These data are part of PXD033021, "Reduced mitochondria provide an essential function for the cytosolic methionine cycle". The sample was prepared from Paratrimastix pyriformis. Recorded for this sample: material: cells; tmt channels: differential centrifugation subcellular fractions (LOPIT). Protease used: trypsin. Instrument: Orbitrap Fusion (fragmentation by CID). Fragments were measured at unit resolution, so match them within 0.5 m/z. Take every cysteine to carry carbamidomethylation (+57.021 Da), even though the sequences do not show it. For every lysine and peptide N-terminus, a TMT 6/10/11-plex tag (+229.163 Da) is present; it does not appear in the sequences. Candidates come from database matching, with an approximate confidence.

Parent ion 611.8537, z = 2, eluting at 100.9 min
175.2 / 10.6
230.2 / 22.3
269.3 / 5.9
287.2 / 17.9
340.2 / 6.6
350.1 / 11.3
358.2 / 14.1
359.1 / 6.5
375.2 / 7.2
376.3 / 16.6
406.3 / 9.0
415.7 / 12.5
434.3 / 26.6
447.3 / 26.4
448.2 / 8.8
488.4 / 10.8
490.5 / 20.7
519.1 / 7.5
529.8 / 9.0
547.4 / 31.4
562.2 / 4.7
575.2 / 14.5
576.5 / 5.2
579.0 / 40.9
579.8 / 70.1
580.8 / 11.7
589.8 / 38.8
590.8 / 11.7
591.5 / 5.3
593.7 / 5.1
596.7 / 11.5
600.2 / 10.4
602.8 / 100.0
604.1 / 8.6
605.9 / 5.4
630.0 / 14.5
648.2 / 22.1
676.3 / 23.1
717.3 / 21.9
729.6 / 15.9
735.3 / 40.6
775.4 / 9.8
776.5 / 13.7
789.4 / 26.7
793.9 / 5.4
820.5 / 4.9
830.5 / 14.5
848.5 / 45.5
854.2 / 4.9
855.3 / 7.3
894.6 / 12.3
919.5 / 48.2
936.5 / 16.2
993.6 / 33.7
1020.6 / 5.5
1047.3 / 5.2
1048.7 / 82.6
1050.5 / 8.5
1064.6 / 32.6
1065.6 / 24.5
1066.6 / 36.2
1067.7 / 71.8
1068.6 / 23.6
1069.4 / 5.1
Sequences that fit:
1. GFLTSLAER: secure
Calculated monoisotopic mass: 1221.6920 Da; Intensity explained: 46%; Backbone bonds with an ion: 8 of 8; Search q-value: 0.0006; Source protein: Vacuolar protein sorting-associated protein 11 homolog (PAPYR_4711, A0ABQ8UJK0); Residues: 316-324; Taxon: Paratrimastix pyriformis; Residues whose order the peaks leave open: none
Peak assignments:
ion	m/z
y(1)	175.2
b(1)	287.2
y(3)-NH3	358.2
y(3)	375.2
a(2)	406.3
b(2)	434.3
y(4)	488.4
a(3)	519.1
b(3)	547.4
y(5)	575.2
precursor-H2O++	602.8
b(4)	648.2
y(6)	676.3
b(5)-H2O	717.3
b(5)	735.3
y(7)	789.4
a(6)	820.5
b(6)-H2O	830.5
b(6)	848.5
b(7)	919.5
y(8)	936.5
a(8)	1020.6
b(8)	1048.7